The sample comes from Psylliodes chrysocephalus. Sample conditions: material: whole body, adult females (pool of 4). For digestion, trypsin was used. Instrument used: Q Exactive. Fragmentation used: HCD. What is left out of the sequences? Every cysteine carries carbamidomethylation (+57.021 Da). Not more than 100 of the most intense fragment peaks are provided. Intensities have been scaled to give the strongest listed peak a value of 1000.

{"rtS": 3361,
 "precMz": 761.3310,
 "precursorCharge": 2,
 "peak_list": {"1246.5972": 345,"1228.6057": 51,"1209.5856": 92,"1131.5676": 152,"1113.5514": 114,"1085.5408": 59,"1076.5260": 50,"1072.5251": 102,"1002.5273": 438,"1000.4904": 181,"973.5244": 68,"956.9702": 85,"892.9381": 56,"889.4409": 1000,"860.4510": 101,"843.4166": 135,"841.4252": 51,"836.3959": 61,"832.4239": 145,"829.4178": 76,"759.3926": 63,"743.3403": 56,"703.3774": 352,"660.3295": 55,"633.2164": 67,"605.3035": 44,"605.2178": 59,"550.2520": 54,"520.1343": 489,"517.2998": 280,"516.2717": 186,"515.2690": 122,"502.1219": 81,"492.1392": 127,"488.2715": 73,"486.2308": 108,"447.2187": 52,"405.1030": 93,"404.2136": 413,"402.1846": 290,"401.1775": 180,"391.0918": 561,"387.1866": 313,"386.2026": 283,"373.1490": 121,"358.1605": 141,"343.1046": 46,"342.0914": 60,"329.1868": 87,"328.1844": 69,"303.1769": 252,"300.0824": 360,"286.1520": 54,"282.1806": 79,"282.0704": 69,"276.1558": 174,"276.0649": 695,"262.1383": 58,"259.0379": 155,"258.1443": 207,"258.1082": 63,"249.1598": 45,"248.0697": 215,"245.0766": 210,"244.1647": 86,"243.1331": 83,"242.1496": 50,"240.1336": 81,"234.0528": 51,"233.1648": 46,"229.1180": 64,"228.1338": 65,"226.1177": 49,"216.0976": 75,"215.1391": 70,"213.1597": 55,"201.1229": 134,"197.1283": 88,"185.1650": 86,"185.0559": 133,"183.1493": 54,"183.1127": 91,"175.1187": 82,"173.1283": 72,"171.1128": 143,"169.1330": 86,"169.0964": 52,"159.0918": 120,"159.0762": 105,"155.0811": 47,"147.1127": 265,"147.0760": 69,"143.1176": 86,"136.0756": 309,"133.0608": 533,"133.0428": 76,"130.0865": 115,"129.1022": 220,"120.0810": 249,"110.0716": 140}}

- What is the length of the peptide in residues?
  A total of 12 residues.

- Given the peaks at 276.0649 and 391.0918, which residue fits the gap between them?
  Gap 115.0269: aspartate (D), residue mass 115.0269.

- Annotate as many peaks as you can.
  y1 147.1127
y2 276.1558
y3 404.2136
y4 517.2998
y5 703.3774
y6 832.4239
y7 889.4409
y8 1002.5273
y9 1131.5676
y10 1246.5972
b2 276.0649
b3 391.0918
b4 520.1343
b5 633.2164
y1-H2O 129.1022
y1-NH3 130.0865
y2-H2O 258.1443
y3-H2O 386.2026
y3-NH3 387.1866
y9-H2O 1113.5514
b4-H2O 502.1219
a2 248.0697
a4 492.1392
internal-LG-CO 143.1176
internal-LG 171.1128
internal-EL-CO 215.1391
internal-IQ 242.1496
internal-EL 243.1331
internal-DE 245.0766
internal-QE 258.1082
internal-DEL 358.1605
internal-GEW 373.1490
imm C(cam) 133.0428
imm W 159.0918

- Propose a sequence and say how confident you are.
  1. DCDELGEWIQEK [99%]

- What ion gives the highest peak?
  m/z 889.4409 is y7: the last 7 residues (GEWIQEK), charge 1+.

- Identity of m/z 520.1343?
  m/z 520.1343 is b4: the first 4 residues (DCDE), charge 1+.